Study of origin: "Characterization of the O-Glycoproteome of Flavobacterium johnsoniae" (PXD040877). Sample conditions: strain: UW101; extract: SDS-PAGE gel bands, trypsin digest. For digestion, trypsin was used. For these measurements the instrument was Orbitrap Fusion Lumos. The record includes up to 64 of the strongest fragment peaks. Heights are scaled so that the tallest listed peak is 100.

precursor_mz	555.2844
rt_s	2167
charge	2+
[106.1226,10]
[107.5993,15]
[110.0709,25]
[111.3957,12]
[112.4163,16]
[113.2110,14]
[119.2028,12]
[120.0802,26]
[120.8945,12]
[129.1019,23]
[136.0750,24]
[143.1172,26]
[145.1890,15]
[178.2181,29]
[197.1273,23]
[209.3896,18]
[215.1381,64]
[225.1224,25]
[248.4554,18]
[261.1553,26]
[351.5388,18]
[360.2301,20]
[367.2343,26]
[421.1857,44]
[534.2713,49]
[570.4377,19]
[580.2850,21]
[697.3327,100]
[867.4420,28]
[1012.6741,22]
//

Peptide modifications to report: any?
Yes. What should be reported: carbamidomethylation on C7.

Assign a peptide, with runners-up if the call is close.
ELGIYIC(cam)GGK - very strong

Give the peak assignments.
y3 at 261.1553 | y4 at 421.1857 | y5 at 534.2713 | y6 at 697.3327 | y8 at 867.4420 | y1-18 at 129.1019 | b2-18 at 225.1224 | a2 at 215.1381 | imm Y at 136.0750

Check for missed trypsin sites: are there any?
No site was missed.

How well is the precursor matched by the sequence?
Referenced to the computed m/z of 555.2866, the error is -4.0 ppm.

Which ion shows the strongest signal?
What appears at m/z 697.3327 is y6, namely the last 6 residues (YICGGK), charge 1+.